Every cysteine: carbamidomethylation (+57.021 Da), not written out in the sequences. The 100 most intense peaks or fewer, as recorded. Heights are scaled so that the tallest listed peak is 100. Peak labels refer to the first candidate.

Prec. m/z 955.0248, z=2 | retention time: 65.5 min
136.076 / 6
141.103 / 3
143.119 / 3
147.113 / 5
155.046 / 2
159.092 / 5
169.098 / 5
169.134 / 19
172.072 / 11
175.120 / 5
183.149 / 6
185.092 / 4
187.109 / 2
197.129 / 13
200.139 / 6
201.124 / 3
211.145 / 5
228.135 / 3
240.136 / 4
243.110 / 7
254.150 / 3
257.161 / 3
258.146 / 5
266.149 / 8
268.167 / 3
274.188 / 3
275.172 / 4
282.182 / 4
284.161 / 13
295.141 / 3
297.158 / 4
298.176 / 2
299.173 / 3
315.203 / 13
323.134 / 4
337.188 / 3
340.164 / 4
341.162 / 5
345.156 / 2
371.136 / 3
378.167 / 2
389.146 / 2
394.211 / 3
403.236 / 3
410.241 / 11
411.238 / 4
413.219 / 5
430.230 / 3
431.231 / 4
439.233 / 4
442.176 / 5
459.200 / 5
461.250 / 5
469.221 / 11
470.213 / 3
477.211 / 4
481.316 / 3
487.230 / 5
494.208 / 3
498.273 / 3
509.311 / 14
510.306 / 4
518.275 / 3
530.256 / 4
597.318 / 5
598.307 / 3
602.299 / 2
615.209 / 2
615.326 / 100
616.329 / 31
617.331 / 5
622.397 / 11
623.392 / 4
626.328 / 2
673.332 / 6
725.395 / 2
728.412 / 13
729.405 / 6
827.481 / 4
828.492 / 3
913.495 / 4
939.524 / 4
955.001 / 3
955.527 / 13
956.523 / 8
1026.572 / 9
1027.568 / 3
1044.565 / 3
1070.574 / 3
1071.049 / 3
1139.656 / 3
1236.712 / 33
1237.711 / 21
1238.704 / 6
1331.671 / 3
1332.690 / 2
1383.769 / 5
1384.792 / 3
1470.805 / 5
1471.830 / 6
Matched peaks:
  615.326 y5
  1236.712 y11
  616.329 y5 M+1
  1237.711 y11 M+1
  169.134 PV-CO internal
  509.311 PLAQV internal
  728.412 y6
  197.129 PV internal
  284.161 PVS internal
  172.072 b2
  469.221 PGWQ internal
  410.241 PLAQ internal
  622.397 PLAQVI internal
  1026.572 y9
  266.149 PVS-H2O internal
  243.110 b3
  183.149 PL-CO internal
  1238.704 y11 M+2
  673.332 b7
  617.331 y5 M+2
  258.146 y2-NH3
  169.098 AP internal
  211.145 PL internal
  159.092 W immonium
  461.250 y3
  147.113 y1
  1470.805 y13
  341.162 PGW internal
  1383.769 y12
  340.164 b4
  282.182 PLA internal
  275.172 y2
  323.134 b4-NH3
  827.481 y7
  439.233 b5
  411.238 a5
  431.231 PVSF internal
  257.161 y2-H2O
  1139.656 y10
  268.167 APV internal
  1027.568 y9 M+1
  598.307 y5-NH3
  141.103 AP-CO internal
  299.173 AQV internal
  518.275 y4
  828.492 y7 M+1
  187.109 VS internal
  155.046 b2-NH3
Putative peptide: GNAPVSFPLAQVIPGWQK [0.99]
Modifications: none
Chemical formula: C90H137N23O23
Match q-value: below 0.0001
Taxon: Streptomyces peucetius
Residues whose order the peaks leave open: G1-N2, A10-Q11
Probable co-eluting peptide: NLPVGHGLNAATGEYVDMIAEGIIDPAK, 3+, precursor 955.82. Ions: b2 228.135, y3 315.203, y4 430.230, b11 1044.565, b14 1331.671

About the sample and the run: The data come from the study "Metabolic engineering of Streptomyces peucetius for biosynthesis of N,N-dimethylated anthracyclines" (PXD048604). Source species: Streptomyces peucetius subsp. caesius. The sample was digested using trypsin. Instrument: Q Exactive HF, HCD.